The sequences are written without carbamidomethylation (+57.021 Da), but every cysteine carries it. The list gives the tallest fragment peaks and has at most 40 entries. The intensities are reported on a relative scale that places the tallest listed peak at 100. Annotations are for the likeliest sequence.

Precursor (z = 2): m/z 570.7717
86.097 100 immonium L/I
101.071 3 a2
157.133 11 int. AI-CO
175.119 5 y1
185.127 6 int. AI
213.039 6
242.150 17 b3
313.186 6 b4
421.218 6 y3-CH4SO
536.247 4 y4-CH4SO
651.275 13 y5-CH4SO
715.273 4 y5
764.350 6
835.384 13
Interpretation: GAIAIDDYM[+15.9949]R
Confidence in the match: 90%
Lower-ranked matches: nothing close
Formula: C48H77N13O17S; Calculated monoisotopic mass: 1139.5281 Da; Error: +0.6 ppm; Matched intensity: 87%

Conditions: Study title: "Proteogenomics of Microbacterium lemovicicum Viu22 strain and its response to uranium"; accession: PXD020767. The biological material was derived from Microbacterium sp. LEw-1055. Conditions of this sample: strain: Viu22. Proteolysis: trypsin. Which instrument? Q Exactive HF.